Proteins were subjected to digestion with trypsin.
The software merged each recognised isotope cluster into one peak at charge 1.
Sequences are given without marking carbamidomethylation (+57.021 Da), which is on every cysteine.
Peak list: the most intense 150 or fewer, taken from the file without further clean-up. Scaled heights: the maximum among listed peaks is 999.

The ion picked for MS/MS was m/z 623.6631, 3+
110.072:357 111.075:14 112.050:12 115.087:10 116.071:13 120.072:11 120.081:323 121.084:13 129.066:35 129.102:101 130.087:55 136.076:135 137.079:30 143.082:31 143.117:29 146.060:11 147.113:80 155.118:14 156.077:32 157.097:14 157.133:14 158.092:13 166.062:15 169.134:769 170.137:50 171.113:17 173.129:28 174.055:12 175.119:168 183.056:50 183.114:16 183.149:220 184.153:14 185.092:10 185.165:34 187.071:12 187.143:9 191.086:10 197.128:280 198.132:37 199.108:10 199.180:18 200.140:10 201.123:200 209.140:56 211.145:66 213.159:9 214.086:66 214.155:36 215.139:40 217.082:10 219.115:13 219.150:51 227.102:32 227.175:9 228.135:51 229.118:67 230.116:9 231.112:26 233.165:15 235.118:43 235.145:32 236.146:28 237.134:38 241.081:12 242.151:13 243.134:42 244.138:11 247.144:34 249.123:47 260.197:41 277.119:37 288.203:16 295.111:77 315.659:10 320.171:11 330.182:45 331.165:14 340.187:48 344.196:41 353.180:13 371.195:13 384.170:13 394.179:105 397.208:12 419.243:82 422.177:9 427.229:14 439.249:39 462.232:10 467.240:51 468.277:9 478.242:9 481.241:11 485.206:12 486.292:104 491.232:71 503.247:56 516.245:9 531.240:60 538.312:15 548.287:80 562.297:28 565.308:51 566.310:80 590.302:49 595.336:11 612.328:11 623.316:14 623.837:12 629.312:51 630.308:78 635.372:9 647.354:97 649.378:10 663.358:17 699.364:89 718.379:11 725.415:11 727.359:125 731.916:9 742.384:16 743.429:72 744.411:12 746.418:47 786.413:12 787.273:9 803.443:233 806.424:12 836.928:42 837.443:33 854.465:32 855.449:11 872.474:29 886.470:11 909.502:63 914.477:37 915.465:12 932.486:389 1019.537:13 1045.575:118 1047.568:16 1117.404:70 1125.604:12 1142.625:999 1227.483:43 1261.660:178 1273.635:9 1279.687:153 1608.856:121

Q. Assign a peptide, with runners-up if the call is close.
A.
1. PVFM(+15.99)VHPIEGVVEMLR: 99%

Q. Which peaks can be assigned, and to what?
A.
* 110.072 = immonium H
* 111.075 = immonium H isotope
* 120.081 = immonium F
* 121.084 = immonium F isotope
* 129.102 = internal GV-CO
* 157.097 = internal GV
* 158.092 = y1-NH3+
* 169.134 = a2+
* 170.137 = a2+ isotope
* 175.119 = y1+
* 183.149 = internal PI-CO
* 184.153 = internal PI-CO isotope
* 187.071 = internal EG
* 197.128 = b2+
* 198.132 = b2+ isotope
* 201.123 = internal VE-CO
* 209.140 = internal VH-CO
* 211.145 = internal PI
* 215.139 = internal IE-CO
* 219.150 = internal VF-CO
* 229.118 = internal VE
* 235.118 = internal HP
* 237.134 = internal VH
* 243.134 = internal IE
* 244.138 = internal IE isotope
* 247.144 = internal VF
* 288.203 = y2+
* 295.111 = internal FM(+15.99)
* 340.187 = internal PIE
* 344.196 = b3+
* 384.170 = internal M(+15.99)VH
* 394.179 = internal VFM(+15.99)
* 397.208 = internal PIEG
* 419.243 = y3+
* 491.232 = b4+
* 531.240 = internal FM(+15.99)VH
* 548.287 = y4+
* 590.302 = b5+
* 647.354 = y5+
* 663.358 = b6-CH4SO+
* 699.364 = a6+
* 727.359 = b6+
* 746.418 = y6+
* 786.413 = y7-NH3+
* 803.443 = y7+
* 836.928 = y14++
* 854.465 = y15-CH4SO++
* 886.470 = y15++
* 914.477 = y8-H2O+
* 915.465 = y8-NH3+
* 932.486 = y8+
* 1045.575 = y9+
* 1125.604 = y10-NH3+
* 1142.625 = y10+
* 1261.660 = y11-H2O+
* 1279.687 = y11+
* 1608.856 = y14-CH4SO+

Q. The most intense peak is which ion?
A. The identity of the m/z 1142.625 peak is y10+: the last 10 residues (PIEGVVEMLR), charge 1+.